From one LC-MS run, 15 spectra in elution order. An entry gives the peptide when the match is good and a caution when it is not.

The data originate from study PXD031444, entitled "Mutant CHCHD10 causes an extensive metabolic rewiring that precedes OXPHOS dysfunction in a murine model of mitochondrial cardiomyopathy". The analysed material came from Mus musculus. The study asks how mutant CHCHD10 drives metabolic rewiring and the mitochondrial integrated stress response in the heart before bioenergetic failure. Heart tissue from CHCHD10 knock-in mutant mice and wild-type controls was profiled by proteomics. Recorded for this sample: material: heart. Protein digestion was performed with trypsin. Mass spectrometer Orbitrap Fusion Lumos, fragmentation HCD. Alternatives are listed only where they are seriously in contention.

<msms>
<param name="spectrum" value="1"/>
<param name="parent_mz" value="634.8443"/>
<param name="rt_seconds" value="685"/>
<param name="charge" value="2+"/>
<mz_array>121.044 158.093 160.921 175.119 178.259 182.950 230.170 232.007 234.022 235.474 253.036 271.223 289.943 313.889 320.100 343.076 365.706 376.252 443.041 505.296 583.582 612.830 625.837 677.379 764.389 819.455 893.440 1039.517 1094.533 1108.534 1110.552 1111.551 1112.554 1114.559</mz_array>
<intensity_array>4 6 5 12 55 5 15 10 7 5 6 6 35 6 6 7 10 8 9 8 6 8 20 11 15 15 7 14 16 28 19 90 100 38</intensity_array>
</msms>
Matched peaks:
175.119: y1 +R
764.389: y8
893.440: y9 +E
376.252: b1 +[TMTpro]-A
505.296: b2 +E
677.379: b4 +AT
819.455: b6 +AA
158.093: y1-NH3
625.837: prec-H2O++
Candidate: [TMTpro]-AEATAASTSR
Reliability: 85%
Modified residues: a TMTpro tag on the N-terminus | Molecular formula: C45[13C]7H90N14[15N]2O20 | Theoretical neutral mass: 1267.6693 Da | Precursor error: +3.8 ppm | Source protein: Synaptosomal-associated protein 29 (Snap29, Q9ERB0) | Neutral mass: 1267.674 Da

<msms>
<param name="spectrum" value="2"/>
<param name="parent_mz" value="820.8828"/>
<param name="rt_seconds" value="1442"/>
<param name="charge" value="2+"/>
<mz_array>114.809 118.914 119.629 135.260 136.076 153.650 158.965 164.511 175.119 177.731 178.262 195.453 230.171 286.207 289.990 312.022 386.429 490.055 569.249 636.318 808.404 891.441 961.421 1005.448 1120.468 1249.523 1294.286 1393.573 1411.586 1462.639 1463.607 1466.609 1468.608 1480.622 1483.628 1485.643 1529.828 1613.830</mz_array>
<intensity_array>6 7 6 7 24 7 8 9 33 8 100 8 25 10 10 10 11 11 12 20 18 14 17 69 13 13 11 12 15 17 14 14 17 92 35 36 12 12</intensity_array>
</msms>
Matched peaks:
175.119: y1 +R
569.249: y4 +YC[Carbamidomethyl]A
1005.448: y8
1120.468: y9 +D
1249.523: y10 +E
636.318: b3 +[TMTpro]-SED
808.404: b5 +TA
891.441: b6-H2O
136.076: Y immonium
Candidate: [TMTpro]-SEDTATYYC[Carbamidomethyl]AR
Reliability: 95%
Modified residues: a TMTpro tag on the N-terminus and carbamidomethylation on C9 | Molecular formula: C63[13C]7H106N16[15N]2O25S | Theoretical neutral mass: 1639.7473 Da | Precursor error: +2.3 ppm | Neutral mass: 1639.751 Da

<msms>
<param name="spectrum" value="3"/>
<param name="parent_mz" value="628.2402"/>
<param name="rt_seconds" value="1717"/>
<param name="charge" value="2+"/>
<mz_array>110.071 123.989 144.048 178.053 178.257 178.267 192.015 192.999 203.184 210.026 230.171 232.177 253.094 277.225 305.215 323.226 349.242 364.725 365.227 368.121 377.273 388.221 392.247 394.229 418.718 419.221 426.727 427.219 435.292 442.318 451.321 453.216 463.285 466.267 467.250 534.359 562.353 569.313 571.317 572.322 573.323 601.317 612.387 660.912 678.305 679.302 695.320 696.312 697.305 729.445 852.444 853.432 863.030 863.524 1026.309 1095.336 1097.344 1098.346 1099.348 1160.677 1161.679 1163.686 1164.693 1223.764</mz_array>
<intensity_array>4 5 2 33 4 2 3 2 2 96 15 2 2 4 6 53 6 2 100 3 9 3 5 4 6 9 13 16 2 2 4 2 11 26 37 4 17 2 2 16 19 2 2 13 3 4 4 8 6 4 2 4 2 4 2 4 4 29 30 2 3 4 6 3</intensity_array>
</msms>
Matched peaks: -
Candidate: not identified
Neutral mass: 1254.466 Da

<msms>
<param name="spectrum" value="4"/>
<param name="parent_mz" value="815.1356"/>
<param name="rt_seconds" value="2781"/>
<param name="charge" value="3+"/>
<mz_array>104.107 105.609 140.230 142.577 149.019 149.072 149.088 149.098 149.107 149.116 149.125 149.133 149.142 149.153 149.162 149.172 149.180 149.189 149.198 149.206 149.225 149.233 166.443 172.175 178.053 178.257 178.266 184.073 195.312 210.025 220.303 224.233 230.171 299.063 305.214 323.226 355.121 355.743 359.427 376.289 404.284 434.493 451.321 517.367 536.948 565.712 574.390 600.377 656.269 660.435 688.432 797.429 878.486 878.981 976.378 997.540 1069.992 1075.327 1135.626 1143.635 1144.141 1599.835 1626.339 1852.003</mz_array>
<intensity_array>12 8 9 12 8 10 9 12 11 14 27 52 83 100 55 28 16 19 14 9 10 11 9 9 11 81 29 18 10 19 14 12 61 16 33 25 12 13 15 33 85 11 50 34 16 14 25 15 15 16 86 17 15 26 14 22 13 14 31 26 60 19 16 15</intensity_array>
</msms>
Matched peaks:
451.321: y1 +K[TMTpro]
600.377: y5++
878.486: y10++
404.284: b1 +[TMTpro]-V
517.367: b2 +L
574.390: b3 +G
688.432: b4 +N
1852.003: y11-H2O
376.289: a1
660.435: a4
305.214: cleaved tag
878.981: y10++ isotope
Candidate: [TMTpro]-VLGNPSNEEMNAK[TMTpro]K[TMTpro]
Reliability: 70%
Neutral mass: 2442.385 Da

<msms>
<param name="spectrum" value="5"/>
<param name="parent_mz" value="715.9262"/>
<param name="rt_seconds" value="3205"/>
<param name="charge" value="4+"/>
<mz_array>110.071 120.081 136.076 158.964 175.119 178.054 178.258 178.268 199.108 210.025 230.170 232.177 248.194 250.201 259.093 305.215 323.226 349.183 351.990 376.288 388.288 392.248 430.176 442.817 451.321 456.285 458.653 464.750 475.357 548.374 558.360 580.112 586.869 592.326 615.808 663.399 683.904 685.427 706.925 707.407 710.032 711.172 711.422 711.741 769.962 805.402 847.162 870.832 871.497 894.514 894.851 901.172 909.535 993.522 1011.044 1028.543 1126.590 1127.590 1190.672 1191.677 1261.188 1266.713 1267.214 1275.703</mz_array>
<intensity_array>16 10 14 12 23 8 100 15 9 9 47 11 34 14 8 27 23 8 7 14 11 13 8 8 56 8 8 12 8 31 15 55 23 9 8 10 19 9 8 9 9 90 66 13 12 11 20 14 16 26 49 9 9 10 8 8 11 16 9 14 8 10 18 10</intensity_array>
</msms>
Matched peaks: -
Candidate: unassigned
Neutral mass: 2859.676 Da

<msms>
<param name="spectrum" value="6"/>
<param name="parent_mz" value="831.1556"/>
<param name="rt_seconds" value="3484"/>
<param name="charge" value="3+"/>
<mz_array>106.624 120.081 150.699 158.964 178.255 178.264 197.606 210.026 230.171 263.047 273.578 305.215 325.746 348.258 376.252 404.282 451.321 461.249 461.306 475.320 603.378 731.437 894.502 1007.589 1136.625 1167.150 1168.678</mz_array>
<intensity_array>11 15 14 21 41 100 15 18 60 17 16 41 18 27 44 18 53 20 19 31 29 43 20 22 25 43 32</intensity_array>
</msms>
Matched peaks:
451.321: y1 +K[TMTpro]
376.252: b1 +[TMTpro]-A
475.320: b2 +V
603.378: b3 +Q
731.437: b4 +Q
894.502: b5 +Y
1007.589: b6 +L
1136.625: b7 +E
348.258: a1
305.215: cleaved tag
Candidate: [TMTpro]-AVQQYLEETQNK[TMTpro]K[TMTpro]
Reliability: 90%
Modified residues: a TMTpro tag on the N-terminus, a TMTpro tag on K12 and a TMTpro tag on K13 | Molecular formula: C92[13C]21H186N22[15N]6O33 | Theoretical neutral mass: 2490.4264 Da | Precursor error: +7.5 ppm | Source protein: A-kinase anchor protein 7 isoform alpha (Akap7, O55074) | Neutral mass: 2490.445 Da

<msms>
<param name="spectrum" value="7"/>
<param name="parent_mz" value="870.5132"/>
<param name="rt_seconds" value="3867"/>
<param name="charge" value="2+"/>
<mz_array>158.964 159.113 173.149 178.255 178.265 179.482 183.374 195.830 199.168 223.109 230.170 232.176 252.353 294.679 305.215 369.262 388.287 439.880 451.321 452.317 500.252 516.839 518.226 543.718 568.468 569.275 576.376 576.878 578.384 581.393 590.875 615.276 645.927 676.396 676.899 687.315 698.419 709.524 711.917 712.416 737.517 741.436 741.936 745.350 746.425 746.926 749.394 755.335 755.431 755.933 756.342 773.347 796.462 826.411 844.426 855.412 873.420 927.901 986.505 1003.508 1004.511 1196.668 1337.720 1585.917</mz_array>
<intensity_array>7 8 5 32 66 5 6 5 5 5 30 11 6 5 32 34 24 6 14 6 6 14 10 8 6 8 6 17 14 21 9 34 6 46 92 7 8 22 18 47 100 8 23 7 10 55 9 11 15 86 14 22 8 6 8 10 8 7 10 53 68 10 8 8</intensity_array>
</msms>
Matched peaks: -
Candidate: no confident match
Neutral mass: 1739.012 Da

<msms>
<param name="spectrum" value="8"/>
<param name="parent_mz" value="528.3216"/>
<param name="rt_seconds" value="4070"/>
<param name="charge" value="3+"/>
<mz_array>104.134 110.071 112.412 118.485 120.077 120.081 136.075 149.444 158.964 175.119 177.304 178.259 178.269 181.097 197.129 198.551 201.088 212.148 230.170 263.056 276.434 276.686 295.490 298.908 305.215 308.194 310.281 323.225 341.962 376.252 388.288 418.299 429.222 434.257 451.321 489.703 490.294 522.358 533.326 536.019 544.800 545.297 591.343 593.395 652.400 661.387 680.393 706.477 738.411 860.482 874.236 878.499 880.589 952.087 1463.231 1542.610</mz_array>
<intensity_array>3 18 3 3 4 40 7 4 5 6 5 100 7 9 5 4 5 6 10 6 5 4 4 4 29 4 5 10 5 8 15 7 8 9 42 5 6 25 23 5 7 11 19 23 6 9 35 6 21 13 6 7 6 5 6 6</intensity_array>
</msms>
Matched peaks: -
Candidate: unknown
Neutral mass: 1581.943 Da

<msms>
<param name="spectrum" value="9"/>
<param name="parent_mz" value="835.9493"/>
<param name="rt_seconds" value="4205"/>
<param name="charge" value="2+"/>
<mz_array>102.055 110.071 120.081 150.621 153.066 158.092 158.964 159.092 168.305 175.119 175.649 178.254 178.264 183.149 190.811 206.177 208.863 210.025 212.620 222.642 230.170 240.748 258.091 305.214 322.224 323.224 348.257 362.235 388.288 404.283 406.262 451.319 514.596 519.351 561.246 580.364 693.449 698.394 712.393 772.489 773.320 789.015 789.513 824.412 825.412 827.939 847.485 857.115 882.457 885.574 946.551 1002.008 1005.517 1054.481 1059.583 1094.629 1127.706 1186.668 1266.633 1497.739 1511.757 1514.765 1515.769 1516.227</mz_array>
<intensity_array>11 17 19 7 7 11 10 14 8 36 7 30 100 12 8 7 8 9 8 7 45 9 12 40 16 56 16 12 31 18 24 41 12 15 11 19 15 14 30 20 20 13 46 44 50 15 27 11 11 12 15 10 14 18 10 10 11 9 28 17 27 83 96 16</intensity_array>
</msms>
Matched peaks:
175.119: y1 +R
824.412: y7
406.262: b1 +[TMTpro]-T
519.351: b2 +I
847.485: b5 +VND
946.551: b6 +V
158.092: y1-NH3
561.246: y5-NH3
120.081: F immonium
305.214: cleaved tag
Candidate: [TMTpro]-TIVNDVFQGSMR
Reliability: 75%
Neutral mass: 1669.884 Da

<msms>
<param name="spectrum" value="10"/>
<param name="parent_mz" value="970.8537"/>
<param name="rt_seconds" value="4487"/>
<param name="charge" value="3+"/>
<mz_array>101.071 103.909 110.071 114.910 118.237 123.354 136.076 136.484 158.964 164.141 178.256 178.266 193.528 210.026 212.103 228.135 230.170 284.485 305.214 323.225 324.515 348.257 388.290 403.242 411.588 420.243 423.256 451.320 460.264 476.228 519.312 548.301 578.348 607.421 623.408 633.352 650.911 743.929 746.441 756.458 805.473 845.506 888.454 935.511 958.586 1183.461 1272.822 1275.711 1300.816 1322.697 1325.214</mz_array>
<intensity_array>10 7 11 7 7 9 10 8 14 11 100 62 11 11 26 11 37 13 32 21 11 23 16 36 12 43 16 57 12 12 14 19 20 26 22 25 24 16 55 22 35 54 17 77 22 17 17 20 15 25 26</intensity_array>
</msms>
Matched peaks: -
Candidate: unknown
Neutral mass: 2909.539 Da

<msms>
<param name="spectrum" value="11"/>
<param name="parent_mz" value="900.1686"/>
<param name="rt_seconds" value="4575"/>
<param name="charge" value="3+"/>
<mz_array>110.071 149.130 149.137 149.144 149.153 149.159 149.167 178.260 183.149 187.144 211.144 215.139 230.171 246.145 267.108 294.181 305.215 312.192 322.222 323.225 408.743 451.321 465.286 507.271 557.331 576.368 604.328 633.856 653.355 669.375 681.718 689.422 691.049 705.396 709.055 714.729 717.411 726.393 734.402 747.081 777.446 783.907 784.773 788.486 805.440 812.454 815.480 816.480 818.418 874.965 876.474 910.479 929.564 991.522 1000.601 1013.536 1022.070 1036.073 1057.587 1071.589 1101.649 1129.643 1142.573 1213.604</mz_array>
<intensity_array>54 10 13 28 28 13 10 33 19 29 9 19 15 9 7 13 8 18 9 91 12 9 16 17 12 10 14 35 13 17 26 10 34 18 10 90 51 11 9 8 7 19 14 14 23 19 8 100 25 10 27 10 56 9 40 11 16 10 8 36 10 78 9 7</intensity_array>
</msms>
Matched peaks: -
Candidate: no reliable match
Neutral mass: 2697.484 Da

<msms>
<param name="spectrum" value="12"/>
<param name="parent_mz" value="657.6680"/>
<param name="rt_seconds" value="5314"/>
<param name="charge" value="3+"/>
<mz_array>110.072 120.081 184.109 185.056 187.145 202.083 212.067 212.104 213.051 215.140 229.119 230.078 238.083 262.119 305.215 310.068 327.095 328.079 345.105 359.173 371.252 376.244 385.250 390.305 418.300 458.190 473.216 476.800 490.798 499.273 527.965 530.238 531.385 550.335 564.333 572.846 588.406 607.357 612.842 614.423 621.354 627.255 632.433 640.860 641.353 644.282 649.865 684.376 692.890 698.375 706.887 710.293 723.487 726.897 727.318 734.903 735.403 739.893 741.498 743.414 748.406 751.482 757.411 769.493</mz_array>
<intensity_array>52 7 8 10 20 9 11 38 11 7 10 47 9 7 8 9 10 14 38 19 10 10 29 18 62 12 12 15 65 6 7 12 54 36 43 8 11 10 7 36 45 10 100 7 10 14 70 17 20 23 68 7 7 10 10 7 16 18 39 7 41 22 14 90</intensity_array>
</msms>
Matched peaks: -
Candidate: no reliable match
Neutral mass: 1969.982 Da

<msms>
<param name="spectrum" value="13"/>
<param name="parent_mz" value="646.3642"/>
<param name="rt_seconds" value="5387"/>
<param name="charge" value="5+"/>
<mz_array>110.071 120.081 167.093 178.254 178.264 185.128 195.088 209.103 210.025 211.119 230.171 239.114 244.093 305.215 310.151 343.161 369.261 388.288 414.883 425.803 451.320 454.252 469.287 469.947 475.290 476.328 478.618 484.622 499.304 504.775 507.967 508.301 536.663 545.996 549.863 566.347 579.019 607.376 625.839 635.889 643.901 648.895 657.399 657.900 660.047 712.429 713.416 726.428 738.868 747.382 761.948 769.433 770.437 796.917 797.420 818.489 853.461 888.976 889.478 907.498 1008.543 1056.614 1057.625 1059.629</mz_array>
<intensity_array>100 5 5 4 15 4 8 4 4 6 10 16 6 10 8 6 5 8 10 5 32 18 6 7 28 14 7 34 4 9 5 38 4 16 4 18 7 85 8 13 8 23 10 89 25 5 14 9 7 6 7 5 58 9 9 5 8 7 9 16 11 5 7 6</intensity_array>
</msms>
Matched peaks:
451.320: y1 +K[TMTpro]
566.347: y2 +D
713.416: y3 +F
770.437: y4 +G
907.498: y5 +H
454.252: y5++
1008.543: y6 +T
504.775: y6++
625.839: y8++ +LE
747.382: y10++ +QD
796.917: y11++ +V
853.461: y12++ +L
888.976: y13++ +A
369.261: b1++ +[TMTpro]-K[TMTpro]
425.803: b2++ +L
476.328: b3++ +T
549.863: b4++ +F
607.376: b5++ +D
657.900: b6++ +T
726.428: b7++ +H
484.622: b7+++
761.948: b8++ +A
508.301: b8+++
818.489: b9++ +L
545.996: b9+++
579.019: b10+++ +V
660.047: b12+++ +QD
889.478: y5-H2O
738.868: y10-NH3++
648.895: b6-H2O++
167.093: HG-CO internal
185.128: AL internal
195.088: HG internal
209.103: HA internal
211.119: TH-CO internal
239.114: TH internal
244.093: QD internal
310.151: THA internal
343.161: VQD internal
110.071: H immonium
120.081: F immonium
305.215: cleaved tag
797.420: y11++ isotope
Candidate: [TMTpro]-K[TMTpro]LTFDTHALVQDLETHGFDK[TMTpro]
Reliability: 99%
Modified residues: a TMTpro tag on the N-terminus, a TMTpro tag on K1 and a TMTpro tag on K20 | Molecular formula: C128[13C]21H234N30[15N]6O42 | Theoretical neutral mass: 3226.7808 Da | Precursor error: +1.2 ppm | Source protein: Coiled-coil domain-containing protein 90B, mitochondrial (Ccdc90b, Q8C3X2) | Neutral mass: 3226.785 Da

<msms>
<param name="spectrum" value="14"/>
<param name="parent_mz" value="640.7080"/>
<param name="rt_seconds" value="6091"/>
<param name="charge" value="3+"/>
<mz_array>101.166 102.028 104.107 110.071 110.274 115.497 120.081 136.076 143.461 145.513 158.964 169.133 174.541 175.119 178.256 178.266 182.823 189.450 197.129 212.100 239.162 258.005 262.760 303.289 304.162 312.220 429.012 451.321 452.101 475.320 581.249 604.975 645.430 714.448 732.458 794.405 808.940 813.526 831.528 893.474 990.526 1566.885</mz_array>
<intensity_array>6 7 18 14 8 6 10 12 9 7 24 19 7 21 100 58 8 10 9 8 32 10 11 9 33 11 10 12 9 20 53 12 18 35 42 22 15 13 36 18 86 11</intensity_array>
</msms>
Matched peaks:
175.119: y1 +R
794.405: y6
893.474: y7 +V
990.526: y8 +P
475.320: b2 +[TMTpro]-LG
645.430: b4 +LG
732.458: b5 +S
831.528: b6 +V
714.448: b5-H2O
136.076: Y immonium
Candidate: [TMTpro]-LGLGSVVPVEYLVDR
Reliability: 98%
Modified residues: a TMTpro tag on the N-terminus | Molecular formula: C82[13C]7H147N19[15N]2O25 | Theoretical neutral mass: 1919.1053 Da | Precursor error: -1.6 ppm | Source protein: Lysine-specific demethylase 3B (Kdm3b, Q6ZPY7) | Neutral mass: 1919.102 Da

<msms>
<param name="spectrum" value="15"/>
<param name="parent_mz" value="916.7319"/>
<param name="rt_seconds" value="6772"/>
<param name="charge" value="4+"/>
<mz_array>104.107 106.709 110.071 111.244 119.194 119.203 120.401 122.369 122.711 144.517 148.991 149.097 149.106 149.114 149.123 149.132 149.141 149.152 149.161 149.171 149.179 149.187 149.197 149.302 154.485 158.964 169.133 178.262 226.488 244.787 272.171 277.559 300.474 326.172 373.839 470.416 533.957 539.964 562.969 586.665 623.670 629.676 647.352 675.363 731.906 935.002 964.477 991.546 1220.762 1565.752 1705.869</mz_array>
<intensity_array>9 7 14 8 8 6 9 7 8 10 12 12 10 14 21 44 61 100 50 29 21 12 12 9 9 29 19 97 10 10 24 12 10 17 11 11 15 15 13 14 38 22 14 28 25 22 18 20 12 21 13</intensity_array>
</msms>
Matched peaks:
272.171: y2 +PR
647.352: y5 +FVE
964.477: y8 +STE
1565.752: y13
675.363: b9++
731.906: b10++ +L
533.957: b11+++ +H
562.969: b12+++ +S
629.676: b14+++ +VT
935.002: b14-H2O++
991.546: b15-H2O++
326.172: PVE internal
110.071: H immonium
Candidate: [TMTpro]-LTAEQAHFFLHSVTLVPVEEFSTEFVEPR
Reliability: 65%
Neutral mass: 3662.898 Da